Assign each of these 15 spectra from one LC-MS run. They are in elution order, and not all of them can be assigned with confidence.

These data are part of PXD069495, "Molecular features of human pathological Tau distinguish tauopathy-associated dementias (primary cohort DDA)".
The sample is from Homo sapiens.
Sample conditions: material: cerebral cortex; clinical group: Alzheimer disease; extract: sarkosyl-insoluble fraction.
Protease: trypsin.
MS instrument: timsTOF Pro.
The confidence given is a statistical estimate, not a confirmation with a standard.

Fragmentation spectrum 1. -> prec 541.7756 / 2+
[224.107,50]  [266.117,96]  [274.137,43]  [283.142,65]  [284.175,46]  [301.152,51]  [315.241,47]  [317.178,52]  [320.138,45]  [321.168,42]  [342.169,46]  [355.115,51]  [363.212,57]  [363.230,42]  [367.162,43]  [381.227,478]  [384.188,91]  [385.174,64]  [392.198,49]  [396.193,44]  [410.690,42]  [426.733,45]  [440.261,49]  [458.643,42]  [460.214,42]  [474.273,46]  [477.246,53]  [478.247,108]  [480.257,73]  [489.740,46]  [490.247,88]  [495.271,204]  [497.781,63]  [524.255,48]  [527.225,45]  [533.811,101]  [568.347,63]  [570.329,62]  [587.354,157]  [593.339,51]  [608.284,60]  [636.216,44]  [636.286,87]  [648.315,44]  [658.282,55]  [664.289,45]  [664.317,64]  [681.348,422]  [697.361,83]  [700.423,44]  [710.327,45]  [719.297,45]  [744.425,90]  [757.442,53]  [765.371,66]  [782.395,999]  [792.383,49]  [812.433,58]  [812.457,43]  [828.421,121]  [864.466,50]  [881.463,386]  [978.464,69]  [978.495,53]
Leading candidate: NSVTWNPHK 0.99
Modifications: none
Calculated mass: 1081.5305 Da
Share of listed intensity explained: 51%
Bond coverage: 6 of 8
Measured neutral mass: 1081.537 Da
Matched peaks: y2 +HK (284.175), y3 +P (381.227), y4 +N (495.271), y5 +W (681.348), y6 +T (782.395), y7 +V (881.463), b3 +NSV (301.152), y4-NH3 (478.247), y5-NH3 (664.317), y6-NH3 (765.371), b3-H2O (283.142), b4-H2O (384.188), b4-NH3 (385.174), b8-NH3^2+ (460.214)

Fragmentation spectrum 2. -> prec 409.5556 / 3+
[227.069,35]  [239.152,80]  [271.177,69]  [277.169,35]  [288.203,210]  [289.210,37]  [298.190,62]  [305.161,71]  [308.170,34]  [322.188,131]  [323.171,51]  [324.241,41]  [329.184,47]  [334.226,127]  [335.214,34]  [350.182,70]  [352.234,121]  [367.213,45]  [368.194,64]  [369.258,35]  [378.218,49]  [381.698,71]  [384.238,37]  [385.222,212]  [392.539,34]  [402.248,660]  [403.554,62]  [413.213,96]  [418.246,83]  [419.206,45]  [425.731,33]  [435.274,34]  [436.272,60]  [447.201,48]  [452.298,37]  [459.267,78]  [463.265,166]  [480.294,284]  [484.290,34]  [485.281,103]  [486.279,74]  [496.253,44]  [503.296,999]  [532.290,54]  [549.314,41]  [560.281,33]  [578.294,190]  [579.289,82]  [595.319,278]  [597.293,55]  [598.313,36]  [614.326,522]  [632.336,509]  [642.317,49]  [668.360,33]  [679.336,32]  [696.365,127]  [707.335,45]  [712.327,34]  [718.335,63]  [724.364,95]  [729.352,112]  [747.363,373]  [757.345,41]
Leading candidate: no peptide assigned
Measured neutral mass: 1225.645 Da

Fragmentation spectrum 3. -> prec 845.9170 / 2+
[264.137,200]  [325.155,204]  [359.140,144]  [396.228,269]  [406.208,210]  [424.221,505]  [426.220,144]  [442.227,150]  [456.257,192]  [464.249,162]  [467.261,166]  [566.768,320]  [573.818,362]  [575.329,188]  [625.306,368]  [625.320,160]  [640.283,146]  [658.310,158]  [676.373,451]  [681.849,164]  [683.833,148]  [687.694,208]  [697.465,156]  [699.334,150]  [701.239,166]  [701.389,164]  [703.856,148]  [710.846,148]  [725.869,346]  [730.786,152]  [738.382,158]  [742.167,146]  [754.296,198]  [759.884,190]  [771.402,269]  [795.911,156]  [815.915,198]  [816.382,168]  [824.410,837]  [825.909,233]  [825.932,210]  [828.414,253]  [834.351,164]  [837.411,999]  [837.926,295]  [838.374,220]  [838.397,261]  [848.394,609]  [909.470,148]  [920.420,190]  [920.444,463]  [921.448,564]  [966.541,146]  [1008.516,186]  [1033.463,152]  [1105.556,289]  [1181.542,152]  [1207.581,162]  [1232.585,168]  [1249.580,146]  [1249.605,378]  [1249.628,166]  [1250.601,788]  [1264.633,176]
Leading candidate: GPSTVTDLEDTKR(cit)DR 0.35
Measured neutral mass: 1689.819 Da
Matched peaks: y4 (575.329), y5 +T (676.373), y7 +ED (920.444), y10 +TDL (1249.605), y10^2+ (625.306), b5 (442.227), b7 +TD (658.310), b8 +L (771.402), y10-NH3 (1232.585), y13-H2O^2+ (759.884), b4-H2O (325.155), b5-H2O (424.221), b7-H2O (640.283), precursor-NH3^2+ (837.411)

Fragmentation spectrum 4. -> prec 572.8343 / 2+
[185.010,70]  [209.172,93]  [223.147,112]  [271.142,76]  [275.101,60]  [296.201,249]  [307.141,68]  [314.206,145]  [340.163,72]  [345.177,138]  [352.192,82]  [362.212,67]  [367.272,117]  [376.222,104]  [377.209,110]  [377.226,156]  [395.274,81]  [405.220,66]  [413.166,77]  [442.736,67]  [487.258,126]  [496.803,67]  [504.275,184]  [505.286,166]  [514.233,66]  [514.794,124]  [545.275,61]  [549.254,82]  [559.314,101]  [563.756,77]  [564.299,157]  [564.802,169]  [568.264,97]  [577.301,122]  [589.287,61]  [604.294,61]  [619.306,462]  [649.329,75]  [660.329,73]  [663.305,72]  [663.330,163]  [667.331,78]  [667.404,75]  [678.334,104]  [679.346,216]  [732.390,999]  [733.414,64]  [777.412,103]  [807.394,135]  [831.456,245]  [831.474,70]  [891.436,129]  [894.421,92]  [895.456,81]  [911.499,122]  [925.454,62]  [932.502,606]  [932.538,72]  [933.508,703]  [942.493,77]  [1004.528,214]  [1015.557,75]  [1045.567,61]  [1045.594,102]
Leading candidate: VLTVIN(deam)QTQK 0.95
Modifications: deamidation on N6
Calculated mass: 1143.6499 Da
Share of listed intensity explained: 45%
Bond coverage: 7 of 9
Protein match: Large ribosomal subunit protein uL29 (RPL35, P42766)
Position in protein: 57-66
Protein's organism: Homo sapiens
Measured neutral mass: 1143.654 Da
Matched peaks: y3 +TQK (376.222), y4 +Q (504.275), y5 +N(deam) (619.306), y6 +I (732.390), y7 +V (831.456), y8 +T (932.502), y9 +L (1045.594), b3 +VLT (314.206), y4-NH3 (487.258), y9-NH3^2+ (514.794), b3-H2O (296.201), y8 13C (933.508)

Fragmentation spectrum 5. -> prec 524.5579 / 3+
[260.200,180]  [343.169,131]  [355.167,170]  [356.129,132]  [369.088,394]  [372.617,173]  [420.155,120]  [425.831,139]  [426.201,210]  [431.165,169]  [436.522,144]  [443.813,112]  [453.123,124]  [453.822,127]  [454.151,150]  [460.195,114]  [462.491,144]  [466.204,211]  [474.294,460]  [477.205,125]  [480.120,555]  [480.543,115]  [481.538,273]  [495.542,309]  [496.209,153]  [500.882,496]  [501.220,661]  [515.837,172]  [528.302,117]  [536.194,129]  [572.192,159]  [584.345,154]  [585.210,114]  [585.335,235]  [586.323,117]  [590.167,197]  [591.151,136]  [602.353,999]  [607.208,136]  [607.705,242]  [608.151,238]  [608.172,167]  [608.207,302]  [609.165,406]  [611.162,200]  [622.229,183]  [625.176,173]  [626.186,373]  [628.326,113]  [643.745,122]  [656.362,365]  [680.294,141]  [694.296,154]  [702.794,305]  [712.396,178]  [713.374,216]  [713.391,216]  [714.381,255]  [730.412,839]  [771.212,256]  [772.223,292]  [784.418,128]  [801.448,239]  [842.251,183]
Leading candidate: APGAEEYAQQDVLK + an iron(III) ion in place of three protons (+52.911 Da) (site open) 0.90
Protein match: 2',3'-cyclic-nucleotide 3'-phosphodiesterase (CNP, P09543)
Position in protein: 262-275
Protein's organism: Homo sapiens
Measured neutral mass: 1570.652 Da
Matched peaks: y2 +LK (260.200), y4 +DV (474.294), y5 +Q (602.353), y6 +Q (730.412), y7 +A (801.448), y13^3+ (500.882), b5 (426.201), b6 +E(fe) (608.151), b7 +Y (771.212), b8 +A (842.251), y5-H2O (584.345), y5-NH3 (585.335), y6-H2O (712.396), y6-NH3 (713.391), y7-NH3 (784.418), y13^3+ 13C (501.220)

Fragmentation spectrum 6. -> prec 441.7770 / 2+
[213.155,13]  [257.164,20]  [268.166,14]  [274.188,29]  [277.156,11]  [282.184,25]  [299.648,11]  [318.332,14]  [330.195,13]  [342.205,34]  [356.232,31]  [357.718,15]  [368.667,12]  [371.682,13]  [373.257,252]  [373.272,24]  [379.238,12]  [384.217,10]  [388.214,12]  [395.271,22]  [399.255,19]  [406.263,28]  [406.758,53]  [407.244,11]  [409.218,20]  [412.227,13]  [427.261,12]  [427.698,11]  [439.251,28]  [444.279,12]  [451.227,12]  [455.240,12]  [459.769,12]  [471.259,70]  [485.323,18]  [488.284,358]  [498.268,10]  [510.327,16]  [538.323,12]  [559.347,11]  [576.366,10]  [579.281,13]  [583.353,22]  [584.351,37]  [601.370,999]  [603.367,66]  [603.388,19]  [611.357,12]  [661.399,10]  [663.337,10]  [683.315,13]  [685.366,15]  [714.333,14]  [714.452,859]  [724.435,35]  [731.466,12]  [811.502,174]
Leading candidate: APIIDVVR 0.99
Modifications: none
Calculated mass: 881.5335 Da
Share of listed intensity explained: 81%
Bond coverage: 6 of 7
Protein match: Large ribosomal subunit protein uL15 (RPL27A, P46776)
Position in protein: 98-105
Protein's organism: Homo sapiens
Measured neutral mass: 881.539 Da
Matched peaks: y2 +VR (274.188), y3 +V (373.257), y4 +D (488.284), y5 +I (601.370), y6 +I (714.452), y7 +P (811.502), y7^2+ (406.263), b3 +API (282.184), b4 +I (395.271), y2-NH3 (257.164), y3-NH3 (356.232), y4-NH3 (471.259), y5-H2O (583.353), y5-NH3 (584.351), IID internal (342.205), PIIDV internal (538.323)

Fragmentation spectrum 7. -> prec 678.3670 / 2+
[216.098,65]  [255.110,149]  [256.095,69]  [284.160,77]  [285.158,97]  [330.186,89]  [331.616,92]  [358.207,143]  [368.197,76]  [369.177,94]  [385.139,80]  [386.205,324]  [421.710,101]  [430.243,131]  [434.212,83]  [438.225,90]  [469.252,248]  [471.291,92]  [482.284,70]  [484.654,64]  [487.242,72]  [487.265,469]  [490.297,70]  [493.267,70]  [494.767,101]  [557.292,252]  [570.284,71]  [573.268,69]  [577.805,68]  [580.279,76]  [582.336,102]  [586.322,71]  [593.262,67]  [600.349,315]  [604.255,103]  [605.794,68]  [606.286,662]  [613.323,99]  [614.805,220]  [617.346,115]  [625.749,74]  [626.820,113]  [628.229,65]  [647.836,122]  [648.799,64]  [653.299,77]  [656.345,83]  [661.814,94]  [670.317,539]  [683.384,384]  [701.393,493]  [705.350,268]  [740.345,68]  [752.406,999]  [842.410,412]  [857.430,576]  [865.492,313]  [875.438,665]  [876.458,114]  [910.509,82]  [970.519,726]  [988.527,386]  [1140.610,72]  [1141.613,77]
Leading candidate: unknown
Measured neutral mass: 1354.719 Da

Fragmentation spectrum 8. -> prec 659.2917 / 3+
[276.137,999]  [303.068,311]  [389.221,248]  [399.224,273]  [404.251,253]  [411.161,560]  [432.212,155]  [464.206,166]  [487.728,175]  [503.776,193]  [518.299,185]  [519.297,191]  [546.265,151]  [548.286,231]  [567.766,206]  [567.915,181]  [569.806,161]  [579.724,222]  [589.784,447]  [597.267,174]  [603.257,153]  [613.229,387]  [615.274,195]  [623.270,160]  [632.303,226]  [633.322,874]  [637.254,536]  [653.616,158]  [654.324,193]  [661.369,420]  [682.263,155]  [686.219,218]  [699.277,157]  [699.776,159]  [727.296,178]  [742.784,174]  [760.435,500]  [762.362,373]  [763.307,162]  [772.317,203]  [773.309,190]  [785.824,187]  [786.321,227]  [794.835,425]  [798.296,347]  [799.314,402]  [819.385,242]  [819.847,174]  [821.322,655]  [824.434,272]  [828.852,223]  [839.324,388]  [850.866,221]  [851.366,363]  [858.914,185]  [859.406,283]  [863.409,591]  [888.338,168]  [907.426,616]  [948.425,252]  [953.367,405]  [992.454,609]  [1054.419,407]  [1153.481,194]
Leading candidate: FQIQDISVETEDNKEK with an iron(III) ion in place of three protons (+52.911 Da); the site is not settled 0.90
Measured neutral mass: 1974.853 Da
Matched peaks: y3 +KEK (404.251), y4 +N (518.299), y5 +D (633.322), y6 +E (762.362), y7 +T (863.409), y7^2+ (432.212), y8 +E (992.454), y9^2+ +V (546.265), y10^2+ +S (589.784), b2 +FQ (276.137), b3 +I (389.221), b6 +QD(fe)I (798.296), b14^2+ (850.866), y8-H2O^2+ (487.728), precursor-NH3^3+ (653.616), b14^2+ 13C (851.366)

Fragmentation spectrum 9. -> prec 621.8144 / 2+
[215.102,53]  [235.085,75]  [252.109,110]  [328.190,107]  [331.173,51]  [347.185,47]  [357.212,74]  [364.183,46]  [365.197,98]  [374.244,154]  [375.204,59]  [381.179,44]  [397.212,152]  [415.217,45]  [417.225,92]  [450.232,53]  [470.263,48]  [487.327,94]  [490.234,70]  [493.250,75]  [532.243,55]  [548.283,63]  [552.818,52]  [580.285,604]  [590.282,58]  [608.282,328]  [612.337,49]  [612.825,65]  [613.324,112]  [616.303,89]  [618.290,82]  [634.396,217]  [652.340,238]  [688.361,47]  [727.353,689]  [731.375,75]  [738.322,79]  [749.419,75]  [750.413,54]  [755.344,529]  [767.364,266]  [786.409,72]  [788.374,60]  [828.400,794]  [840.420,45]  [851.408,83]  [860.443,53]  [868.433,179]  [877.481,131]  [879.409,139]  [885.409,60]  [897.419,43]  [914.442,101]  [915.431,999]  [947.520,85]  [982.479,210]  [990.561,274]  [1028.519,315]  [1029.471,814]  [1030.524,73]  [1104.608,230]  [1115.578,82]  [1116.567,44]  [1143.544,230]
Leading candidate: VDLSTFYQNR 0.99
Modifications: none
Calculated mass: 1241.6041 Da
Share of listed intensity explained: 40%
Bond coverage: 7 of 9
Protein match: Mitochondrial import receptor subunit TOM70 (TOMM70, O94826)
Position in protein: 150-159
Protein's organism: Homo sapiens
Measured neutral mass: 1241.614 Da
Matched peaks: y3 +QNR (417.225), y4 +Y (580.285), y5 +F (727.353), y5^2+ (364.183), y6 +T (828.400), y7 +S (915.431), y8 +L (1028.519), y9 +D (1143.544), b2 +VD (215.102), b3 +L (328.190), b4 +S (415.217), y7-H2O (897.419), b4-H2O (397.212)

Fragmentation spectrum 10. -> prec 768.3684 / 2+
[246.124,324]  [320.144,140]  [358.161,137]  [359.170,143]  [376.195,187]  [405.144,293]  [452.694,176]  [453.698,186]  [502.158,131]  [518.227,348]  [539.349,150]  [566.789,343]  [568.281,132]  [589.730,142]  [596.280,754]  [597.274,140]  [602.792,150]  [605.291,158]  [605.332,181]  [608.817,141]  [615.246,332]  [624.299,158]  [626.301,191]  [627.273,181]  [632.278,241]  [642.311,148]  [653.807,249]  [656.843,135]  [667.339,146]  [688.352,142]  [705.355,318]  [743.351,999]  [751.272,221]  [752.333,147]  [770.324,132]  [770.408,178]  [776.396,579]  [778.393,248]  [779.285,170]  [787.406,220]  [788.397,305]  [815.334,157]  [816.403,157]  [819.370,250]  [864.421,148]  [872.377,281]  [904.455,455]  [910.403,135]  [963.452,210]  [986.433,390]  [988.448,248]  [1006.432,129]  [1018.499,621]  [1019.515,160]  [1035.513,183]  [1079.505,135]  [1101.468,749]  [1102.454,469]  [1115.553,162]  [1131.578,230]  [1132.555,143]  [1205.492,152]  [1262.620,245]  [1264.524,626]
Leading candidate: C(pam)TELNQAWS(fo)SLGK 0.20; C(pam)TELNQAWSS(fo)LGK 0.20
Measured neutral mass: 1534.722 Da
Matched peaks (top candidate): y6 (705.355), y7 +A (776.396), y8 +Q (904.455), y9 +N (1018.499), y10 +L (1131.578), b3 +C(pam)TE (405.144), b4 +L (518.227), b5 +N (632.278), b5-NH3 (615.246)

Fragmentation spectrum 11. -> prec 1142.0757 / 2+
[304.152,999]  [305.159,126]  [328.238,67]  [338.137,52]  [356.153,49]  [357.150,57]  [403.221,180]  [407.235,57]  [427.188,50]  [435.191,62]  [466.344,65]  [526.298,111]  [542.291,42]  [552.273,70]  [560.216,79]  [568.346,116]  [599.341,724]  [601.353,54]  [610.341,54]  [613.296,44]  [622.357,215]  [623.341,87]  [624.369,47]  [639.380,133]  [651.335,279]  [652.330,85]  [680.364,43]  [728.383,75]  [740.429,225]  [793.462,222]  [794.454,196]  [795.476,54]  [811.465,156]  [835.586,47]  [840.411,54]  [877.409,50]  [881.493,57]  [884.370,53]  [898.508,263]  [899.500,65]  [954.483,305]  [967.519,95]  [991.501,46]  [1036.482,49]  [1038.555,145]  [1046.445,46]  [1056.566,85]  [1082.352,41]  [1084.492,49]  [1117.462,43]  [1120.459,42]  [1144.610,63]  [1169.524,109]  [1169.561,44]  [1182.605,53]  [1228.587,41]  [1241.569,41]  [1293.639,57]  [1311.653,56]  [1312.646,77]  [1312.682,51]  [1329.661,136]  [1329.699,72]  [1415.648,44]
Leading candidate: VVNAAIATASSASGEPEEPVVPST 0.90
Modifications: none
Calculated mass: 2282.1278 Da
Share of listed intensity explained: 65%
Bond coverage: 11 of 23
Protein match: Spectrin beta chain, non-erythrocytic 2 (SPTBN2, O15020)
Position in protein: 2322-2345
Protein's organism: Homo sapiens
Measured neutral mass: 2282.137 Da
Matched peaks: y3 +PST (304.152), y4 +V (403.221), y6 +PV (599.341), y7 +E (728.383), y9 +PE (954.483), b6 (568.346), b7 +A (639.380), b8 +T (740.429), b9 +A (811.465), b10 +S (898.508), b12 +SA (1056.566), b15 +SGE (1329.661), b7-NH3 (622.357), b9-H2O (793.462), b9-NH3 (794.454), b11-H2O (967.519), b12-H2O (1038.555), b14-H2O (1182.605), b15-H2O (1311.653), b15-NH3 (1312.646), PEEPVV internal (651.335)

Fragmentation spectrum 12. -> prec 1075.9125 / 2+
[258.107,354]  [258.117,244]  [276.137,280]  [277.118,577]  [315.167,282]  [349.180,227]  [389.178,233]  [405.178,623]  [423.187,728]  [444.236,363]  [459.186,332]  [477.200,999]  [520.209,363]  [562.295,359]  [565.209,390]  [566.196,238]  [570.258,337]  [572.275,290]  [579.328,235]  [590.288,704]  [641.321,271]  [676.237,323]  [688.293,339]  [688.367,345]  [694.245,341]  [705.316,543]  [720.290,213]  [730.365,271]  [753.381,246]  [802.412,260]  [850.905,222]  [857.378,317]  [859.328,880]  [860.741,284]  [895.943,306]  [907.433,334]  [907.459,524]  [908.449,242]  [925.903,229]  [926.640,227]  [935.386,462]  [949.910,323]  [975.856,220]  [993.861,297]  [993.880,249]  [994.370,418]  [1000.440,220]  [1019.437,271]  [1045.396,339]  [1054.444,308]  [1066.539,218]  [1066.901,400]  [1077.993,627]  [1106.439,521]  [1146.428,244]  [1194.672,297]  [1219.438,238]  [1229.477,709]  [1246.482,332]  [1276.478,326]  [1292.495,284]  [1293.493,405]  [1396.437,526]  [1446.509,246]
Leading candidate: VM(ox)ETLDNDGDGEC(pam)DFQEF 0.90
Modifications: oxidation on M2 and propionamide on C13
Calculated mass: 2149.8092 Da
Share of listed intensity explained: 40%
Bond coverage: 7 of 17
Protein match: Protein S100-B (S100B, P04271)
Position in protein: 57-74
Protein's organism: Homo sapiens
Measured neutral mass: 2149.810 Da
Matched peaks: y3 +QEF (423.187), y4 +F (570.258), y6 +C(pam)D (859.328), y8 +GE (1045.396), y12 (1446.509), b4 (477.200), b5 +L (590.288), b6 +D (705.316), b10 (1106.439), b12 +GE (1292.495), y2-H2O (277.118), y3-H2O (405.178), b4-H2O (459.186), b5-H2O (572.275), b11-NH3 (1146.428), a5 (562.295), precursor-H2O^2+ (1066.901), C(pam)DFQ internal (565.209), EC(pam)DF internal (566.196), b12 13C (1293.493)

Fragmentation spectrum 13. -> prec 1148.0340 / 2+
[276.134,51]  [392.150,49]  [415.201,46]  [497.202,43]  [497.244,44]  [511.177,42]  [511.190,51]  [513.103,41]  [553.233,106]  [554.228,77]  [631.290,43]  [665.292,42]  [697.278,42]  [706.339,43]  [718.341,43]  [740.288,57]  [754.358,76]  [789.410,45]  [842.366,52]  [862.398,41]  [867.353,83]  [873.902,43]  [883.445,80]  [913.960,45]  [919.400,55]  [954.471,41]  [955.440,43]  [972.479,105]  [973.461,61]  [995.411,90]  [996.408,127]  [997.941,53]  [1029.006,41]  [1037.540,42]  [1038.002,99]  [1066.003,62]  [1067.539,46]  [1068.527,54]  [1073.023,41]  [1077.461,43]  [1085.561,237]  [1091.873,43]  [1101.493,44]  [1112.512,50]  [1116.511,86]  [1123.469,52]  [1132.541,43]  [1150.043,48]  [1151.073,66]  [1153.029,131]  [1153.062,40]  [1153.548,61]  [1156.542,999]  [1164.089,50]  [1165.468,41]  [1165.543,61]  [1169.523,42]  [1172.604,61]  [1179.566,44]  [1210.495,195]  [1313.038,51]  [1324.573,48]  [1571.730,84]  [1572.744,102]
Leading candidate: LQETSNWLLSQQQADGSFQD 0.90
Modifications: none
Calculated mass: 2294.0451 Da
Share of listed intensity explained: 24%
Bond coverage: 6 of 19
Measured neutral mass: 2294.053 Da
Matched peaks: y5 (553.233), y8 +QAD (867.353), y9 +Q (995.411), y10 +Q (1123.469), y11 +S (1210.495), b8 (972.479), b9 +L (1085.561), b10 +S (1172.604), y3-NH3 (392.150), b7-NH3 (842.366), b8-H2O (954.471), b8-NH3 (955.440), b9-H2O (1067.539), b9-NH3 (1068.527)

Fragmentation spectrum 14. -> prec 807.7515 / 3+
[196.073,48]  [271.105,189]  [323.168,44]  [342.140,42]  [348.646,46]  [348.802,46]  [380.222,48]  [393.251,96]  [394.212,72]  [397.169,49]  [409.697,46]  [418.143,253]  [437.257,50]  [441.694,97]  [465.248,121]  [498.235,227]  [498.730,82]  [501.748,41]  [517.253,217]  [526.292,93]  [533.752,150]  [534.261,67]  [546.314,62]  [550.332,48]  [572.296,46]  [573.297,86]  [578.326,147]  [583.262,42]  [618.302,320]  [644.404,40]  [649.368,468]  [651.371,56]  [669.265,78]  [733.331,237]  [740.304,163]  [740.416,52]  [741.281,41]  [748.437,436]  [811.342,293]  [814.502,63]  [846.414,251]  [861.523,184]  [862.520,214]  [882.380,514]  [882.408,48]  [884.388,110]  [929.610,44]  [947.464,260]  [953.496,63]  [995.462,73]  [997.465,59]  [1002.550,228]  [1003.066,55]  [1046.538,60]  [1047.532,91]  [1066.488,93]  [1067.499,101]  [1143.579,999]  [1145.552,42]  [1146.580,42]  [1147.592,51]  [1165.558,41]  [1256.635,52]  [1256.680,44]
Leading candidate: (fo)-NSGMPPGAAAIAVLPVTLDTPMNR 0.40; NS(fo)GMPPGAAAIAVLPVTLDTPMNR 0.35
Measured neutral mass: 2420.233 Da
Matched peaks (top candidate): y4 (517.253), y5 +T (618.302), y6 +D (733.331), y7 +L (846.414), y8 +T (947.464), y9 +V (1046.538), y10 +P (1143.579), y10^2+ (572.296), y11 +L (1256.680), y20^2+ (1002.550), b4 (418.143), b7 +PPG (669.265), b8 +A (740.304), b9 +A (811.342), b10 +A (882.380), b11 +I (995.462), b12 +A (1066.488), b13 +V (1165.558), PPGAA internal (394.212), PPGAAA internal (465.248), PVTLD internal (526.292), b12 13C (1067.499)

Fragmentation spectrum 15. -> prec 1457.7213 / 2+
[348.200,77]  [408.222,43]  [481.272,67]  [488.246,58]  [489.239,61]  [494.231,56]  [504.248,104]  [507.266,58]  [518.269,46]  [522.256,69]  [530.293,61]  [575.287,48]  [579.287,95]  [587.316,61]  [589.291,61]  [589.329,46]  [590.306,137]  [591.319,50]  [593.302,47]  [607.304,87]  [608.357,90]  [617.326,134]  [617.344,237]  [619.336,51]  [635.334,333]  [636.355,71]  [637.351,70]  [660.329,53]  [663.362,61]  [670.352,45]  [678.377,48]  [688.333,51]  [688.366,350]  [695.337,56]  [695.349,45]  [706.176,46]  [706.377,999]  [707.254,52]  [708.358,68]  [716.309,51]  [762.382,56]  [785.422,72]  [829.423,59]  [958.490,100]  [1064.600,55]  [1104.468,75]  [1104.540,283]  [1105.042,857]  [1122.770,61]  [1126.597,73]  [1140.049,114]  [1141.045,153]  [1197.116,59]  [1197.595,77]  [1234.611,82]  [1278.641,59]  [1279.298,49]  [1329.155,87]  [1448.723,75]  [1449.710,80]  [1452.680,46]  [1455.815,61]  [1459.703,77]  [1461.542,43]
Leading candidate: none found
Measured neutral mass: 2913.428 Da